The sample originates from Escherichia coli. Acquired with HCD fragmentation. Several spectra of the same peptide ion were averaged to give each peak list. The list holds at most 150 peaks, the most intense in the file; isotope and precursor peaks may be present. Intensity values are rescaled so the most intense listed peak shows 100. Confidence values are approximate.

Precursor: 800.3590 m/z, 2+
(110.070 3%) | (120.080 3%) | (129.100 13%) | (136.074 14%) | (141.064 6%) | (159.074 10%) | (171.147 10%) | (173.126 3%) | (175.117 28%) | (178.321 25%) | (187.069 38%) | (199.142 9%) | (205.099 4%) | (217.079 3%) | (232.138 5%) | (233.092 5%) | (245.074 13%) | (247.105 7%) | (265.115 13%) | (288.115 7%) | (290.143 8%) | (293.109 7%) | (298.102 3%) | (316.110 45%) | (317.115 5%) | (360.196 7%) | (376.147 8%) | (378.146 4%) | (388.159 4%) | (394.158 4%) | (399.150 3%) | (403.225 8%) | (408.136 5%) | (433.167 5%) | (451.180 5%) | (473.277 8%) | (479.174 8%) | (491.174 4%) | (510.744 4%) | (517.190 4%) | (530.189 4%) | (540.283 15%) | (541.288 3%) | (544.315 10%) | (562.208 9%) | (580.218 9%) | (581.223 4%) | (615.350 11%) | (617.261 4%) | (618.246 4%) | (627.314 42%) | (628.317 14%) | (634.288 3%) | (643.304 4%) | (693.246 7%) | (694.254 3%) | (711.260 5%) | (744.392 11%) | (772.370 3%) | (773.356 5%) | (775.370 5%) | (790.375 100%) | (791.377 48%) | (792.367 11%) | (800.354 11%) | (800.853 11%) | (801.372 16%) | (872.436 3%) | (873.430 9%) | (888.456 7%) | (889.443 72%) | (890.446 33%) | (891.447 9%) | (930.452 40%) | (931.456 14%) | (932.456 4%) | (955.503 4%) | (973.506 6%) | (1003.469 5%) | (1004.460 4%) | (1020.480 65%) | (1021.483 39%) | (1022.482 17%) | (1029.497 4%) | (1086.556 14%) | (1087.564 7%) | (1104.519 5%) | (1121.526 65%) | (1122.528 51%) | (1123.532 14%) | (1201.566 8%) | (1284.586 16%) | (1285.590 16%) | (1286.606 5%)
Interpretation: ADEYTMVYSHIDR
Match confidence: 0.99
Modified residues: none
Theoretical neutral mass: 1598.7035 Da
Backbone bonds with an ion: 11 of 12
Stretches of unproven order: A1-D2
Matched peaks: immonium H at 110.070; immonium Y at 136.074; a(2) at 159.074; y(1) at 175.117; b(2) at 187.069; int TM-CO at 205.099; int DE-CO at 217.079; int TM at 233.092; int DE at 245.074; int YT-H2O at 247.105; int YT at 265.115; a(3) at 288.115; y(2) at 290.143; int EY at 293.109; b(3)-H2O at 298.102; b(3) at 316.110; b(3) iso1 at 317.115; int EYT-H2O at 376.147; int YSH at 388.159; int EYT at 394.158; y(3) at 403.225; int DEY at 408.136; a(4) at 451.180; b(4) at 479.174; y(8)++ at 510.744; y(4) at 540.283; y(4) iso1 at 541.288; b(5)-H2O at 562.208; b(5) at 580.218; b(5) iso1 at 581.223; y(5) at 627.314; y(5) iso1 at 628.317; y(10)-NH3++ at 634.288; b(6)-H2O at 693.246; b(6)-H2O iso1 at 694.254; b(6) at 711.260; y(6)-H2O at 772.370; y(6)-NH3 at 773.356; y(6) at 790.375; y(6) iso1 at 791.377; y(6) iso2 at 792.367; parent++ at 800.354; parent++ iso1 at 800.853; y(7) at 889.443; y(7) iso1 at 890.446; y(7) iso2 at 891.447; y(8) at 1020.480; y(8) iso1 at 1021.483; y(8) iso2 at 1022.482; y(9) at 1121.526; y(9) iso1 at 1122.528; y(9) iso2 at 1123.532; y(10) at 1284.586; y(10) iso1 at 1285.590; y(10) iso2 at 1286.606